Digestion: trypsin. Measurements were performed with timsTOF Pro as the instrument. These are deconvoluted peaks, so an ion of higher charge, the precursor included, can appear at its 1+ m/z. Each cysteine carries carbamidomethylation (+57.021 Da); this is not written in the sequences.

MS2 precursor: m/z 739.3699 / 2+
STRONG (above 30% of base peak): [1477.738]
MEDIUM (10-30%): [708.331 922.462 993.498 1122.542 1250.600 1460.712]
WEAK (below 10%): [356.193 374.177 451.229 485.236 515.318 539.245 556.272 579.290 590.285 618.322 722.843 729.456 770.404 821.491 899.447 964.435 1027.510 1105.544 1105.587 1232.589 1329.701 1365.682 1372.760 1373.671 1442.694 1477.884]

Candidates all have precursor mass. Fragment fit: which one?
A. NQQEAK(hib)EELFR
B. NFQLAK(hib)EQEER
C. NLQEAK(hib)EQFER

C, which is NLQEAK(hib)EQFER. The number of matched b and y ions is 1 for A, 0 for B and 13 for C.

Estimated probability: 90%
Assigned peaks: 1250.60 [y9]; 1122.54 [y8]; 993.50 [y7]; 708.33 [y5]; 922.46 [y6]; 1232.59 [y9-H2O]; 770.40 [b6]; 556.27 [b5]; 485.24 [b4]; 451.23 [y3]; 579.29 [y4]; 356.19 [b3]; 899.45 [b7]; 1027.51 [b8]; 539.25 [b5-NH3]